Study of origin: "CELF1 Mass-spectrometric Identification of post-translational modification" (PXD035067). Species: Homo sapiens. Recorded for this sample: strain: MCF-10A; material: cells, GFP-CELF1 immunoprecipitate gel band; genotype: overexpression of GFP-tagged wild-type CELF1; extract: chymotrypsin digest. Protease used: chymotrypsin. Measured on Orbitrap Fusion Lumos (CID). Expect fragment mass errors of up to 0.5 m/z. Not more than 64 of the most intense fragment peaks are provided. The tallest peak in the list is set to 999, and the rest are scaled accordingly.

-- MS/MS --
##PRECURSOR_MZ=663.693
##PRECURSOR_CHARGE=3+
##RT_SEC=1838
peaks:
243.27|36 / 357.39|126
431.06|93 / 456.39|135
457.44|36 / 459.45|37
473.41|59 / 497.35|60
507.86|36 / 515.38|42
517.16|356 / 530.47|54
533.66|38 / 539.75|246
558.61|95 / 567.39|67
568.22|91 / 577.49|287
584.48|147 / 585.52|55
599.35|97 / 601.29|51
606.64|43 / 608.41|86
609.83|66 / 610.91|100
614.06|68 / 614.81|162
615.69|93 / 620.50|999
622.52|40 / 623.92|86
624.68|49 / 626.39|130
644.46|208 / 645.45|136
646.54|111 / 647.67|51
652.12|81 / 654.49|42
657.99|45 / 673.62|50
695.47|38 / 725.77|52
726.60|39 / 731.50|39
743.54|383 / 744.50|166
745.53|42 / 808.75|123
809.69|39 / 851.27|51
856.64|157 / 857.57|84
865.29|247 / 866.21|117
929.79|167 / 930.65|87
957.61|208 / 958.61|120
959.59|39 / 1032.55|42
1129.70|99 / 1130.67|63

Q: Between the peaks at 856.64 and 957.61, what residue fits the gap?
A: Between the peaks lies a gap of 100.97, matching threonine (T), for which the residue mass is 101.05.

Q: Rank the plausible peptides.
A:
1) RAEVKFEGDTLVNRIEL (0.99)

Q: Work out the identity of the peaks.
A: y(4) = 530.47; y(5) = 644.46; y(6) = 743.54; y(7) = 856.64; y(8) = 957.61; y(10) = 1129.70; b(4) = 456.39; b(5) = 584.48; b(6) = 731.50; b(7)^2+ = 431.06; b(8)^2+ = 459.45; b(9) = 1032.55; b(9)^2+ = 517.16; b(11)^2+ = 623.92; b(12)^2+ = 673.62; b(14)^2+ = 808.75; b(15)^2+ = 865.29; b(16)^2+ = 929.79; y(2)-18 = 243.27; y(5)-18 = 626.39; b(9)-18^2+ = 507.86; b(10)-18^2+ = 558.61; b(4) isotope = 457.44; b(5) isotope = 585.52; y(6) isotope = 744.50; y(7) isotope = 857.57; y(8) isotope = 958.61; y(10) isotope = 1130.67

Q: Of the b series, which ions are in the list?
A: b4, b5, b6, b7, b8, b9, b11, b12, b14, b15 and b16.

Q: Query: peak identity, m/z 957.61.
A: The signal at m/z 957.61 is annotated y(8): the last 8 residues (TLVNRIEL), charge 1+.

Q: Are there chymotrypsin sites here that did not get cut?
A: The chain stayed uncut after F6 and L11, which makes 2.